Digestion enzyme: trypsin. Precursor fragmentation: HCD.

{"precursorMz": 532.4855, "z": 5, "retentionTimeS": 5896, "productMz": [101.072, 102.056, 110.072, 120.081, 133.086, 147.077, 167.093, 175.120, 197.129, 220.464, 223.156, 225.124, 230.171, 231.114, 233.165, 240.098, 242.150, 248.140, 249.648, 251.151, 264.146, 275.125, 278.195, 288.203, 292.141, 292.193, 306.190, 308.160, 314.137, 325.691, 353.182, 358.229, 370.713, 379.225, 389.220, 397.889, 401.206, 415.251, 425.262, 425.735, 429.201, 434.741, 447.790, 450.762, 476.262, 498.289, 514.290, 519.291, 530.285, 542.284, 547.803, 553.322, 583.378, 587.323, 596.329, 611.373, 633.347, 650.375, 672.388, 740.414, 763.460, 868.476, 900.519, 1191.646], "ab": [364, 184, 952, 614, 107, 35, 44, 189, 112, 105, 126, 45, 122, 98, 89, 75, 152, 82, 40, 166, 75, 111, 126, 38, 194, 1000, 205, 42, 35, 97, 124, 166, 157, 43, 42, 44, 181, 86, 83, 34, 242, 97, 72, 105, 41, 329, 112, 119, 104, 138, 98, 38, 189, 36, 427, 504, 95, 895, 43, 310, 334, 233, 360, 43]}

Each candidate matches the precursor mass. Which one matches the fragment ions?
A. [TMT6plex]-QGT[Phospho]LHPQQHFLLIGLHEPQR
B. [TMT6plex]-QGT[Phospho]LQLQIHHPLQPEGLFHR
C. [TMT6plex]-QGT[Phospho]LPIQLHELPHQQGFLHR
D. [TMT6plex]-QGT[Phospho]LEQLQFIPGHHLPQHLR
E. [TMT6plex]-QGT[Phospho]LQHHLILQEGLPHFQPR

D ([TMT6plex]-QGT[Phospho]LEQLQFIPGHHLPQHLR).

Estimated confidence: 99%
What each peak is: 101.072 = imm Q | 102.056 = imm E | 110.072 = imm H | 120.081 = imm F | 175.120 = y1 | 223.156 = int. HL-28 | 230.171 = intact tag | 242.150 = int. QL | 251.151 = int. HL | 275.125 = int. HH | 288.203 = y2 | 292.141 = int. PGH | 325.691 = y5^2+ | 358.229 = b1 | 389.220 = int. LQF | 397.889 = y10^3+ | 415.251 = b2 | 425.262 = y3 | 429.201 = int. PGHH | 450.762 = y7^2+ | 476.262 = int. HLPQ | 498.289 = b3-98 | 519.291 = y8^2+ | 542.284 = int. PGHHL | 547.803 = y9^2+ | 553.322 = y4 | 596.329 = y10^2+ | 611.373 = b4-98 | 633.347 = y5-17 | 650.375 = y5 | 740.414 = b5-98 | 763.460 = y6 | 868.476 = b6-98 | 900.519 = y7 | 1191.646 = y10